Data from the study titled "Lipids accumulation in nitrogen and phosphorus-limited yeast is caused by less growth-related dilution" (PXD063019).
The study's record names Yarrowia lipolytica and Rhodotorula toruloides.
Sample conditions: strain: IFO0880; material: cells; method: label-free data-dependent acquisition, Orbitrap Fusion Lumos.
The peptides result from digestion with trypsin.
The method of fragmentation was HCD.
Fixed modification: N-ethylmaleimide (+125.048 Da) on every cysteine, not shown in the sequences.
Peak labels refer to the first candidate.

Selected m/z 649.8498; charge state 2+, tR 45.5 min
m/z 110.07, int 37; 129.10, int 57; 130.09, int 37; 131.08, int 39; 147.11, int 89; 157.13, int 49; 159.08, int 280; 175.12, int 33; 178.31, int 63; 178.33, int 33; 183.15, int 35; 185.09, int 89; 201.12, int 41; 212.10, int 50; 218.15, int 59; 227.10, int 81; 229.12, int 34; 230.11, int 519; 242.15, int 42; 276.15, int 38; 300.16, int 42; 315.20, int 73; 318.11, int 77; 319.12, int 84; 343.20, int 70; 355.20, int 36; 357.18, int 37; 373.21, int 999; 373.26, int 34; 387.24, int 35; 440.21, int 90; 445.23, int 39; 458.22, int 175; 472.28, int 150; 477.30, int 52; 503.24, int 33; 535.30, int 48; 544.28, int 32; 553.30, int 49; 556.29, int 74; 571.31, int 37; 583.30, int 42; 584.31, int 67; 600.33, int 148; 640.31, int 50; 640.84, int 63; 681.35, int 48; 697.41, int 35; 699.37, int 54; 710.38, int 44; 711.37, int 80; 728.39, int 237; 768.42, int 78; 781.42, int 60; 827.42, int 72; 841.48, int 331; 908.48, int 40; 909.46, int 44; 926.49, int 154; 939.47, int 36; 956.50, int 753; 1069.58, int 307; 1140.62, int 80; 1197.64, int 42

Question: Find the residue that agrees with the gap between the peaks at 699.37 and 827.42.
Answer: The difference is 128.05, which corresponds to glutamine (Q), residue mass 128.06.

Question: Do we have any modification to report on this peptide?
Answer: No modifications to list.

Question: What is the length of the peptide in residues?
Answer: Its length is 12 residues.

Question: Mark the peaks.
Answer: 147.11 (y1 +K), 276.15 (y2 +E), 373.21 (y3 +P), 472.28 (y4 +V), 600.33 (y5 +Q), 728.39 (y6 +Q), 841.48 (y7 +L), 956.50 (y8 +D), 1069.58 (y9 +L), 535.30 (y9++), 1140.62 (y10 +A), 1197.64 (y11 +G), 159.08 (b2 +TG), 230.11 (b3 +A), 343.20 (b4 +L), 458.22 (b5 +D), 571.31 (b6 +L), 699.37 (b7 +Q), 827.42 (b8 +Q), 926.49 (b9 +V), 129.10 (y1-H2O), 130.09 (y1-NH3), 355.20 (y3-H2O), 583.30 (y5-NH3), 710.38 (y6-H2O), 711.37 (y6-NH3), 939.47 (y8-NH3), 212.10 (b3-H2O), 440.21 (b5-H2O), 553.30 (b6-H2O), 681.35 (b7-H2O), 908.48 (b9-H2O), 909.46 (b9-NH3), 131.08 (a2), 315.20 (a4), 640.84 (precursor-H2O++), 201.12 (internal-LD-CO), 227.10 (internal-PE), 229.12 (internal-LD), 242.15 (internal-LQ), 300.16 (internal-ALD), 357.18 (internal-DLQ)

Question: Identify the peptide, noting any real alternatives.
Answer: TGALDLQQVPEK
Confidence: very high, 99%